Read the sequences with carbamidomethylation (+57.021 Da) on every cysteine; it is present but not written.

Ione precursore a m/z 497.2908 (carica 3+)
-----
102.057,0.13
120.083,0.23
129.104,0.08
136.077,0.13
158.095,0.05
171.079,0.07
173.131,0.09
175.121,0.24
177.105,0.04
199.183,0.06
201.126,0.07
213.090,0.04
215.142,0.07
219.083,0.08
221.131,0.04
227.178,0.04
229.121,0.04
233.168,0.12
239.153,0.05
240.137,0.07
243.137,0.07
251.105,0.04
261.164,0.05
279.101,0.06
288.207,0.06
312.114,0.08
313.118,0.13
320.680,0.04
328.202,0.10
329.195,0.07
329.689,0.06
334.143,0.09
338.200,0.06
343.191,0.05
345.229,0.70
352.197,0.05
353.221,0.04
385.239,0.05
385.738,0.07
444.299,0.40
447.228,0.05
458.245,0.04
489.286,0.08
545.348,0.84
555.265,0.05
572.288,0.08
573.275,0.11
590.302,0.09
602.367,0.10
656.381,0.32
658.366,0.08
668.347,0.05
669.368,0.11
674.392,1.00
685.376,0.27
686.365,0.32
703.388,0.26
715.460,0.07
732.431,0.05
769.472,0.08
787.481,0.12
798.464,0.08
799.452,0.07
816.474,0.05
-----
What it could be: {"QKAFDLLETVGLR": 0.99}
Mods: none
Formula: C67H112N18O20
Calculated mass: 1488.8300 Da
Precursor error: +13.8 ppm
Source protein: Amino acid ABC transporter ATP-binding protein (RAK27_02835, A0AAW9JVS6)
Order taken from the database: Q1-A3, F4-D5
Peak annotations: 102.057 immonium E; 120.083 immonium F; 158.095 y1-NH3; 173.131 int(TV-CO); 175.121 y1; 199.183 int(LL-CO); 201.126 int(TV); 215.142 int(LE-CO); 227.178 int(LL); 229.121 int(DL); 239.153 b2-H2O; 240.137 b2-NH3; 243.137 int(LE); 288.207 y2; 328.202 b3; 334.143 int(AFD); 343.191 b6-H2O++; 345.229 y3; 352.197 b6++; 385.239 y7-H2O++; 444.299 y4; 447.228 int(AFDL); 458.245 b4-NH3; 545.348 y5; 572.288 b5-H2O; 573.275 b5-NH3; 590.302 b5; 656.381 y6-H2O; 674.392 y6; 685.376 b6-H2O; 686.365 b6-NH3; 703.388 b6; 769.472 y7-H2O; 787.481 y7; 798.464 b7-H2O; 799.452 b7-NH3; 816.474 b7

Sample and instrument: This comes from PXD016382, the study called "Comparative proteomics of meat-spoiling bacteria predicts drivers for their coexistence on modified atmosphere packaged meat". Sample conditions: material: bacterial cells; medium: meat simulation medium; time: exponential growth phase. Cleavage enzyme: trypsin. The fragmentation method was HCD, and the measurements were made on Q Exactive HF-X.